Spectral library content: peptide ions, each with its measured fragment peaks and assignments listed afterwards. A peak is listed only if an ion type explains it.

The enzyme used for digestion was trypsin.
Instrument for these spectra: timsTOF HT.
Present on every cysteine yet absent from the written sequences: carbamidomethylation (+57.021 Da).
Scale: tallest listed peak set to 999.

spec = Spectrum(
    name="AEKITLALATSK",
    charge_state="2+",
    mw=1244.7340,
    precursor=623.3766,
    peakList=[(329.184, 21, "b3"), (406.231, 24, "y4"), (424.255, 19, "b4-H2O"), (442.266, 98, "b4"), (514.330, 11, "y10-H2O²⁺"), (519.315, 25, "y5"), (543.315, 27, "b5"), (587.857, 15, "y11²⁺"), (590.352, 61, "y6"), (656.401, 21, "b6"), (703.435, 57, "y7"), (727.435, 13, "b7"), (786.469, 12, "y8-H2O"), (804.485, 241, "y8"), (840.522, 16, "b8"), (899.560, 11, "y9-H2O"), (917.569, 128, "y9"), (1012.611, 11, "b10"), (1028.635, 12, "y10-NH3"), (1045.663, 170, "y10"), (1245.745, 999, "p")]
)
Chance of being right: 0.99

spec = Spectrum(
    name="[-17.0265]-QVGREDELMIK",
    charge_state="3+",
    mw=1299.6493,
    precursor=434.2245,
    peakList=[(391.239, 342, "y3"), (401.178, 115, "int(RED)"), (424.231, 421, "b4"), (458.197, 312, "int(GRED)"), (504.321, 399, "y4"), (517.276, 92, "y8²⁺"), (525.276, 125, "a5"), (536.782, 343, "y9-H2O²⁺"), (553.273, 301, "b5"), (615.351, 82, "y5-H2O"), (633.368, 51, "y5"), (650.298, 68, "b6-H2O"), (668.301, 999, "b6"), (748.398, 99, "y6"), (779.337, 124, "b7-H2O"), (797.343, 603, "b7"), (910.423, 92, "b8"), (1072.534, 123, "y9-H2O"), (1090.559, 975, "y9")]
)
Chance of being right: 0.99

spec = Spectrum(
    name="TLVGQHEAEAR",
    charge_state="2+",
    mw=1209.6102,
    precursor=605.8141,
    peakList=[(215.135, 19, "b2"), (314.208, 45, "b3"), (446.235, 75, "y4"), (499.279, 24, "b5"), (555.286, 41, "y10²⁺"), (575.273, 24, "y5"), (597.302, 73, "p-NH3²⁺"), (712.337, 188, "y6"), (840.402, 34, "y7"), (880.394, 19, "y8-NH3"), (897.420, 269, "y8"), (965.477, 25, "b9"), (979.467, 59, "y9-NH3"), (996.483, 490, "y9"), (1210.620, 999, "p")]
)
Chance of being right: 0.99

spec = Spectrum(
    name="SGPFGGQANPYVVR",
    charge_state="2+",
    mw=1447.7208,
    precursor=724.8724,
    peakList=[(274.185, 67, "y2"), (371.174, 43, "b4-H2O"), (373.253, 48, "y3"), (389.186, 49, "b4"), (446.204, 102, "b5"), (485.220, 83, "b6-H2O"), (503.226, 61, "b6"), (603.285, 33, "a7"), (631.283, 75, "b7"), (633.367, 257, "y5"), (644.327, 83, "y12-NH3²⁺"), (684.305, 39, "b8-H2O"), (702.319, 39, "b8"), (747.416, 240, "y6"), (799.337, 83, "b9-NH3"), (816.367, 40, "b9"), (818.453, 338, "y7"), (929.482, 27, "y8-NH3"), (946.507, 120, "y8"), (1003.533, 302, "y9"), (1043.531, 30, "y10-NH3"), (1060.551, 437, "y10"), (1076.483, 23, "b11"), (1175.543, 28, "b12"), (1207.626, 103, "y11"), (1304.676, 999, "y12"), (1344.674, 70, "y13-NH3"), (1361.705, 198, "y13"), (1448.728, 673, "p")]
)
Chance of being right: 0.99